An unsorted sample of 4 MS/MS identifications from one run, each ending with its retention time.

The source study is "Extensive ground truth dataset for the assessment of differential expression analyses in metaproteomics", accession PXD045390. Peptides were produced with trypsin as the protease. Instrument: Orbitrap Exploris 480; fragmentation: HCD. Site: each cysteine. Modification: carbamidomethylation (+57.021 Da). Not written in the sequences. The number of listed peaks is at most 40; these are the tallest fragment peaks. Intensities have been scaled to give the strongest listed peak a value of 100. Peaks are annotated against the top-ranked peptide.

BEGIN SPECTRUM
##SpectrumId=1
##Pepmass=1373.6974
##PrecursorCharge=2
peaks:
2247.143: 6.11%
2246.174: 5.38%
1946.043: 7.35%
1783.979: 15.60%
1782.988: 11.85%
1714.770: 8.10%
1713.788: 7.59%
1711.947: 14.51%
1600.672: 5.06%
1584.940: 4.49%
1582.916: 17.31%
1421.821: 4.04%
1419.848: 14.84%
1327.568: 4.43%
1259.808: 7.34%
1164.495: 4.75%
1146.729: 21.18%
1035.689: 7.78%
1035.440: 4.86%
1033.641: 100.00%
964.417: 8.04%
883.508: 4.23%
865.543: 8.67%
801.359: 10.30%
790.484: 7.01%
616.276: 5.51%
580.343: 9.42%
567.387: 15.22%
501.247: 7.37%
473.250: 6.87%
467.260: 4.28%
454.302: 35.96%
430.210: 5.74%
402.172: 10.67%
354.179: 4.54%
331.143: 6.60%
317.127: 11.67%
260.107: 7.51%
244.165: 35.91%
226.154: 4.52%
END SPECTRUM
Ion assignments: 244.17 y_2, 454.30 y_4, 567.39 y_5, 865.54 y_8, 1033.64 y_10, 1146.73 y_11, 1259.81 y_12, 1419.85 y_13, 1582.92 y_14, 1711.95 y_15, 1782.99 y_16, 1946.04 y_17, 2246.17 y_21, 260.11 b_2, 317.13 b_3, 430.21 b_4, 501.25 b_5, 616.28 b_6, 801.36 b_9, 964.42 b_10, 1035.44 b_11, 1164.50 b_12, 1327.57 b_13, 1600.67 b_15, 1713.79 b_16, 226.15 y_2-H2O, 331.14 internal-CGL, 354.18 internal-PAGQ, 467.26 internal-PAGQI, 580.34 internal-PAGQIL, 1783.98 y_16 13C
Potential peptides: {"VCGLAN[Deamidated]GGAYAEYCLLPAGQILPIPK": 0.99}
Retention time: 125.5 min

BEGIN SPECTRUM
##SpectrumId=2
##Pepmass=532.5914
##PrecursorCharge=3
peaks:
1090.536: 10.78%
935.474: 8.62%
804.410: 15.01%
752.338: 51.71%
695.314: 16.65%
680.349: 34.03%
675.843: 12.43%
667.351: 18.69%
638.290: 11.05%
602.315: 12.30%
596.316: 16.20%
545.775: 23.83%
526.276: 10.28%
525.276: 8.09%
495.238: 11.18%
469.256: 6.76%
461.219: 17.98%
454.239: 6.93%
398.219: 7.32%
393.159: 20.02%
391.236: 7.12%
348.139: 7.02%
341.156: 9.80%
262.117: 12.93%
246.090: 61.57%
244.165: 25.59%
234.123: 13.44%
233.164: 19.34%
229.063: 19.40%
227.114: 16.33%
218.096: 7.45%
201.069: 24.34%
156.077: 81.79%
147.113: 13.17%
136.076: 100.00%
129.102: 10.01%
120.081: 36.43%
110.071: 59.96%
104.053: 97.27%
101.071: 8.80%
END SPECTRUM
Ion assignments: 156.08 y_1, 227.11 y_2, 341.16 y_3, 454.24 y_4, 525.28 y_5, 596.32 y_6, 667.35 y_7, 804.41 y_8, 1090.54 y_11, 545.78 y_11++, 602.32 y_12++, 675.84 y_13++, 246.09 b_2, 393.16 b_3, 229.06 b_2-NH3, 218.10 a_2, 234.12 internal-NF-CO, 262.12 internal-NF, 101.07 immonium Q, 104.05 immonium M, 110.07 immonium H, 120.08 immonium F
Potential peptides: {"MNFITGQHAAALNAH": 0.90}
Retention time: 65.3 min

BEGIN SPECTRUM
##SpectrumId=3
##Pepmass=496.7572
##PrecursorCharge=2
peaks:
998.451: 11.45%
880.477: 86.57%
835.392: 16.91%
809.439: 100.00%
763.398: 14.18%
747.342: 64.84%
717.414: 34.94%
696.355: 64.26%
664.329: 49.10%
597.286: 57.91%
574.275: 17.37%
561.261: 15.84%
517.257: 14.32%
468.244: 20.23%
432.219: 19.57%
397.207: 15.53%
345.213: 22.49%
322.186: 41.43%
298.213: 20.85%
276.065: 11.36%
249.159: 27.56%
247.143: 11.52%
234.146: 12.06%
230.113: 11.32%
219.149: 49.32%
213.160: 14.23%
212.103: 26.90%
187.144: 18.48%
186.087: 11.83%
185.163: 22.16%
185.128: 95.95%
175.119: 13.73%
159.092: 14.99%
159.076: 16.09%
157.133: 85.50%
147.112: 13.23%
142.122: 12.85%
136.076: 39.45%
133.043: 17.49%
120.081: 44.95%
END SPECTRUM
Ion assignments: 147.11 y_1, 345.21 y_3, 517.26 y_5, 664.33 y_6, 763.40 y_7, 159.08 b_2, 230.11 b_3, 212.10 b_3-H2O, 120.08 immonium F
Potential peptides: {"ASAVFGDPTK": 0.99}
Retention time: 67.0 min

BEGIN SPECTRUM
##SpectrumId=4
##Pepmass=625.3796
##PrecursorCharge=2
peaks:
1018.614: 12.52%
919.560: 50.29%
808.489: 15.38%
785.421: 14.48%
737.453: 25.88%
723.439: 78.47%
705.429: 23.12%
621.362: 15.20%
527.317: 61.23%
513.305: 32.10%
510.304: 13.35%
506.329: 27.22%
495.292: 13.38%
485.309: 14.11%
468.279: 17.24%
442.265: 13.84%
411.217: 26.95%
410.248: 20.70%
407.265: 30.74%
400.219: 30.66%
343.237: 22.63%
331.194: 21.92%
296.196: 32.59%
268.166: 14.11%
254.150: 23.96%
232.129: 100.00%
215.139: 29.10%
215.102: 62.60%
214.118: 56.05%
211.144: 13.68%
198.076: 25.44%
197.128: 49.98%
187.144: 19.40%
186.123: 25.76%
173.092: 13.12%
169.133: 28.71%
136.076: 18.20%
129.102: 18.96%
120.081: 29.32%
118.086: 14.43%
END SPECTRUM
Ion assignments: 118.09 y_1, 232.13 y_2, 331.19 y_3, 527.32 y_5, 737.45 y_7, 808.49 y_8, 215.14 b_2, 442.27 b_5, 513.31 b_6, 723.44 b_8, 919.56 b_10, 1018.61 b_11, 214.12 y_2-H2O, 215.10 y_2-NH3, 197.13 b_2-H2O, 254.15 b_3-H2O, 495.29 b_6-H2O, 705.43 b_8-H2O, 187.14 a_2, 485.31 a_6, 211.14 internal-PL, 296.20 internal-PVV, 407.27 internal-PLPV, 506.33 internal-PLPVV
Potential peptides: {"LTGVAAPLPVVNV": 0.99}
Retention time: 121.5 min